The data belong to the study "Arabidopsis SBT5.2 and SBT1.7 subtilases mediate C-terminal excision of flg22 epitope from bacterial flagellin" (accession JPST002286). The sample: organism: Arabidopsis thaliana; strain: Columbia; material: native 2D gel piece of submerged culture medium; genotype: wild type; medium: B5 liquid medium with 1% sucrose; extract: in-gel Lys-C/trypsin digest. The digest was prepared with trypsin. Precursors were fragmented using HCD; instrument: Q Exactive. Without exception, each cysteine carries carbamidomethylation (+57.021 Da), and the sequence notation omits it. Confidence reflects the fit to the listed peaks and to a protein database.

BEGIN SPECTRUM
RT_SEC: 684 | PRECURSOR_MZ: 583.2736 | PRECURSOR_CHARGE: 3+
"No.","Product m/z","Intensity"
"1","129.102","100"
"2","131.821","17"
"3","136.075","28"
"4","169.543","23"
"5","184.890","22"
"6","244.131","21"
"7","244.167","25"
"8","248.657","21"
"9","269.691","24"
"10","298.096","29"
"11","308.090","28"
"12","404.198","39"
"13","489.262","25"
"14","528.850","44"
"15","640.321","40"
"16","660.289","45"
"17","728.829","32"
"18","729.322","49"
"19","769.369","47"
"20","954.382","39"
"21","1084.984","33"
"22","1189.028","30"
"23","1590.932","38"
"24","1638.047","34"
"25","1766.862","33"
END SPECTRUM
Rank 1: YKHCYNLEHVCPK
Reliability: firm
Bonds covered: 6 of 12
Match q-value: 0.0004
Order taken from the database: Y1-K2, C4-L7, H9-V10, P12-K13
Fragment annotation:
ion	m/z
y1-H2O	129.10
imm(Y)	136.08
y2	244.17
y3	404.20
y5	640.32
y10^2+	660.29
y11^2+	728.83
y6	769.37